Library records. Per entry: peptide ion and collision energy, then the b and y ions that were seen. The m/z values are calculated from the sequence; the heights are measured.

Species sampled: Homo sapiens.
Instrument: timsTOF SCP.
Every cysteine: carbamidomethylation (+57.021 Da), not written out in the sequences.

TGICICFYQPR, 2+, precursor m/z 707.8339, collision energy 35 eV
1. moz: 272.160 rel: 58 label: b3
2. moz: 272.172 rel: 73 label: y2
3. moz: 400.230 rel: 83 label: y3
4. moz: 432.191 rel: 56 label: b4
5. moz: 545.275 rel: 71 label: b5
6. moz: 563.294 rel: 73 label: y4
7. moz: 705.306 rel: 83 label: b6
8. moz: 710.362 rel: 100 label: y5
9. moz: 852.374 rel: 13 label: b7
10. moz: 870.393 rel: 55 label: y6
11. moz: 983.477 rel: 37 label: y7
12. moz: 1143.496 rel: 70 label: b9
13. moz: 1143.507 rel: 51 label: y8

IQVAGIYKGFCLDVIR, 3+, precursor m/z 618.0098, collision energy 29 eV
1. moz: 242.150 rel: 100 label: b2
2. moz: 341.218 rel: 49 label: b3
3. moz: 387.271 rel: 87 label: y3
4. moz: 615.382 rel: 10 label: y5
5. moz: 635.834 rel: 48 label: y10(2+)
6. moz: 720.887 rel: 60 label: y12(2+)
7. moz: 756.406 rel: 42 label: y13(2+)
8. moz: 775.413 rel: 67 label: y6
9. moz: 805.940 rel: 98 label: y14(2+)
10. moz: 979.503 rel: 58 label: y8

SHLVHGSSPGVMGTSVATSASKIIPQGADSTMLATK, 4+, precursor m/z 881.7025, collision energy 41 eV
1. moz: 319.198 rel: 27 label: y3
2. moz: 338.182 rel: 34 label: b3
3. moz: 359.685 rel: 33 label: b7(2+)
4. moz: 432.282 rel: 11 label: y4
5. moz: 437.251 rel: 12 label: b4
6. moz: 480.238 rel: 54 label: b10(2+)
7. moz: 529.773 rel: 64 label: b11(2+)
8. moz: 561.777 rel: 24 label: y11(2+)
9. moz: 574.310 rel: 45 label: b5
10. moz: 595.293 rel: 45 label: b12(2+)
11. moz: 610.303 rel: 100 label: y12(2+)
12. moz: 623.803 rel: 34 label: b13(2+)
13. moz: 631.331 rel: 5 label: b6
14. moz: 664.370 rel: 24 label: y6
15. moz: 674.327 rel: 36 label: b14(2+)
16. moz: 717.843 rel: 32 label: b15(2+)
17. moz: 718.363 rel: 49 label: b7
18. moz: 751.402 rel: 32 label: y7
19. moz: 767.378 rel: 5 label: b16(2+)
20. moz: 805.395 rel: 20 label: b8
21. moz: 853.420 rel: 23 label: b18(2+)
22. moz: 866.429 rel: 24 label: y8
23. moz: 902.448 rel: 24 label: b9
24. moz: 959.469 rel: 5 label: b10
25. moz: 960.509 rel: 44 label: y19(2+)
26. moz: 996.028 rel: 20 label: y20(2+)
27. moz: 1058.538 rel: 34 label: b11
28. moz: 1089.078 rel: 40 label: y22(2+)
29. moz: 1096.560 rel: 39 label: b23(2+)
30. moz: 1201.628 rel: 12 label: b25(2+)
31. moz: 1219.599 rel: 5 label: y12

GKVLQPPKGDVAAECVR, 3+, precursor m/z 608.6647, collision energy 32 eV
1. moz: 274.187 rel: 39 label: y2
2. moz: 285.192 rel: 46 label: b3
3. moz: 398.276 rel: 37 label: b4
4. moz: 402.705 rel: 70 label: y7(2+)
5. moz: 434.218 rel: 48 label: y3
6. moz: 460.219 rel: 51 label: y8(2+)
7. moz: 510.795 rel: 40 label: b10(2+)
8. moz: 526.335 rel: 85 label: b5
9. moz: 552.777 rel: 54 label: y10(2+)
10. moz: 563.261 rel: 22 label: y4
11. moz: 601.303 rel: 43 label: y11(2+)
12. moz: 623.388 rel: 27 label: b6
13. moz: 634.298 rel: 46 label: y5
14. moz: 649.830 rel: 100 label: y12(2+)
15. moz: 705.335 rel: 52 label: y6
16. moz: 713.859 rel: 49 label: y13(2+)
17. moz: 720.440 rel: 34 label: b7
18. moz: 770.401 rel: 23 label: y14(2+)
19. moz: 804.403 rel: 47 label: y7
20. moz: 819.935 rel: 38 label: y15(2+)
21. moz: 976.452 rel: 49 label: y9
22. moz: 1104.547 rel: 28 label: y10
23. moz: 1201.599 rel: 34 label: y11